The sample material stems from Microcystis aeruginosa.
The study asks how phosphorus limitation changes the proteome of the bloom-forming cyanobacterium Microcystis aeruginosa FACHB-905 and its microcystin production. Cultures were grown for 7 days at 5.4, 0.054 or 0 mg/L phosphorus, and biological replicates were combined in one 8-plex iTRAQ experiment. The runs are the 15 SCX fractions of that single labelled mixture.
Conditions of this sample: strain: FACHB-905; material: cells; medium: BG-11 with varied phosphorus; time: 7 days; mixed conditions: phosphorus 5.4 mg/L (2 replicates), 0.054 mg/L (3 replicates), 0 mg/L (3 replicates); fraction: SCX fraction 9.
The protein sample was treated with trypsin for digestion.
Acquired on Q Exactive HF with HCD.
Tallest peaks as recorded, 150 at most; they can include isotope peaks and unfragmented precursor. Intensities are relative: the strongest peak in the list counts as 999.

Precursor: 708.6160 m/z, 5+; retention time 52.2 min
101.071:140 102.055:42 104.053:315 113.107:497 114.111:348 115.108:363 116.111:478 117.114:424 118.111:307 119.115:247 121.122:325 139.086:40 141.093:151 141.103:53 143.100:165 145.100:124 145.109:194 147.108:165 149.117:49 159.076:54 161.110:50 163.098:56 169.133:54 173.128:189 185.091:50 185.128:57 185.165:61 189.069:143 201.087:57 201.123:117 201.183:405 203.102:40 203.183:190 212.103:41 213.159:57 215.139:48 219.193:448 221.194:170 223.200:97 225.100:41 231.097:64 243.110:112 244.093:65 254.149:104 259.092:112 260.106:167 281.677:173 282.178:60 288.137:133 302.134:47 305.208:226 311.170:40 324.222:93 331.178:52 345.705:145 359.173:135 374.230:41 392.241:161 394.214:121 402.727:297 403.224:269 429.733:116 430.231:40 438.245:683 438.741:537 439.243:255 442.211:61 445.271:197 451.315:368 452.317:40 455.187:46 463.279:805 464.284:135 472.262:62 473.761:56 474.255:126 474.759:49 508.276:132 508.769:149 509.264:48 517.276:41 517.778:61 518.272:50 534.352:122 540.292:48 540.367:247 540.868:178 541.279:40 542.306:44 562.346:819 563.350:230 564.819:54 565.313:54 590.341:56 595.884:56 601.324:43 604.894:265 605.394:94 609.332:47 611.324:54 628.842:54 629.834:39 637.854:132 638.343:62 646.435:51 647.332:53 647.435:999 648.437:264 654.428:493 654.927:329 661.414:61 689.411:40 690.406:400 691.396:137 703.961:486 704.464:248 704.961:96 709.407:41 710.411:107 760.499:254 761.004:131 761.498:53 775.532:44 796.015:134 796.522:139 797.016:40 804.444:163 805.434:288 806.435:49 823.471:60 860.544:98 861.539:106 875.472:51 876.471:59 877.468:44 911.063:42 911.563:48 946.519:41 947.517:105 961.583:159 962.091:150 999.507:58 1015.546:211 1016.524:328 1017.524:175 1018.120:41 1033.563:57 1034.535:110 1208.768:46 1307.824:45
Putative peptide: [iTRAQ8plex]-SAVQNAASIAGMVLTTEALVVEK[iTRAQ8plex]PVK[iTRAQ8plex], probability 99%
Calculated mass: 3538.0572 Da; Backbone bonds with an ion: 20 of 25; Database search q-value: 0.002; Source protein: Chaperonin GroEL (groEL2, B0JMZ9); Taxon: Microcystis aeruginosa; Order not fixed by the main ion series: I9-V13, P24-V25
Interpreted peaks: 101.071 is Q immonium, 102.055 is E immonium, 104.053 is M immonium, 113.107 is tag reporter, 114.111 is tag reporter, 115.108 is tag reporter, 116.111 is tag reporter, 117.114 is tag reporter, 118.111 is tag reporter, 119.115 is tag reporter, 121.122 is tag reporter, 159.076 is int. AS, 173.128 is int. SI-CO, 185.091 is int. TT-H2O, 185.128 is int. IA, 185.165 is int. VL-CO, 189.069 is int. GM, 201.087 is int. EA, 201.123 is int. SI, 203.102 is int. TT, 213.159 is int. VL, 215.139 is int. LT, 231.097 is int. TE, 260.106 is int. AGM, 288.137 is int. GMV, 302.134 is int. TEA, 305.208 is whole tag, 324.222 is y3^2, 359.173 is int. AGMV, 392.241 is b1, 445.271 is b2-H2O, 451.315 is y1, 452.317 is y1 iso1, 463.279 is b2, 464.284 is b2 iso1, 534.352 is a3, 540.367 is y4^2, 540.868 is y4^2 iso1, 562.346 is b3, 563.350 is b3 iso1, 595.884 is y5-H2O^2, 604.894 is y5^2, 605.394 is y5^2 iso1, 647.435 is y3, 648.437 is y3 iso1, 654.428 is y6^2, 654.927 is y6^2 iso1, 661.414 is int. VEK[iTRAQ8plex], 690.406 is b4, 703.961 is y7^2, 704.464 is y7^2 iso1, 704.961 is y7^2 iso2, 760.499 is y8^2, 761.004 is y8^2 iso1, 796.015 is y9^2, 796.522 is y9^2 iso1, 804.444 is b5, 860.544 is y10^2, 875.472 is b6, 911.063 is y11^2, 911.563 is y11^2 iso1, 946.519 is b7, 961.583 is y12^2, 962.091 is y12^2 iso1, 1015.546 is b8-H2O, 1016.524 is b8-NH3, 1017.524 is b8-NH3 iso1, 1018.120 is y13^2, 1033.563 is b8, 1208.768 is y5, 1307.824 is y6